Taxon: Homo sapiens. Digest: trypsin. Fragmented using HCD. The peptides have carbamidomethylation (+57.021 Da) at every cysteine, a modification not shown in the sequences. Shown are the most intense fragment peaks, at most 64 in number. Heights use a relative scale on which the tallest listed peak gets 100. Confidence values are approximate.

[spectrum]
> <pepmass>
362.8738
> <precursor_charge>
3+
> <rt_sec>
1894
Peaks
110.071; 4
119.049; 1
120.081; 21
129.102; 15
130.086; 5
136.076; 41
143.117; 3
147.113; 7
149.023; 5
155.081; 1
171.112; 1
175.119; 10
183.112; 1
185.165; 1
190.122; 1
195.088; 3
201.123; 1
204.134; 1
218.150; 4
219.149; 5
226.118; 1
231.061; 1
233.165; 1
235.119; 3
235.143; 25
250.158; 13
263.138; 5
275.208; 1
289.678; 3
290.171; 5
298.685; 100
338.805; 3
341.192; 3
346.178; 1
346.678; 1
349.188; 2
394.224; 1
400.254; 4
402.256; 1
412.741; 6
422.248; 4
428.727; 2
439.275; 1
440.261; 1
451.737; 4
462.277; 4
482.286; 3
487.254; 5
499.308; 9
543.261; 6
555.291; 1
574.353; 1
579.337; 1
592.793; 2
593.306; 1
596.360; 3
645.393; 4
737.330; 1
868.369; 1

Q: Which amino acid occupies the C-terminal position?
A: Arginine, symbol R.

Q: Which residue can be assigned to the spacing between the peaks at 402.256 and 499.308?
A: The observed gap, 97.052, agrees with the residue mass of proline (P), 97.053.

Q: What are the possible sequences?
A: {"YVLDPPARR": 0.99}

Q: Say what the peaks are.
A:
- imm(Y), 136.076
- y1, 175.119
- a2, 235.143
- y4^2+, 250.158
- b2, 263.138
- y5-17^2+, 290.171
- y5^2+, 298.685
- y3, 402.256
- y7^2+, 412.741
- internal PPAR, 422.248
- y8^2+, 462.277
- y4-17, 482.286
- y4, 499.308
- y5-17, 579.337
- y5, 596.360

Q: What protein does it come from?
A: Valine--tRNA ligase (VARS1, P26640), residues 174 to 182.

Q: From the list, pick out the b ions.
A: b2.

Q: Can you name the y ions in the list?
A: y1, y3, y4, y5, y7 and y8.

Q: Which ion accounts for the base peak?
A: That peak, m/z 298.685, is y5^2+: the last 5 residues (PPARR), charge 2+.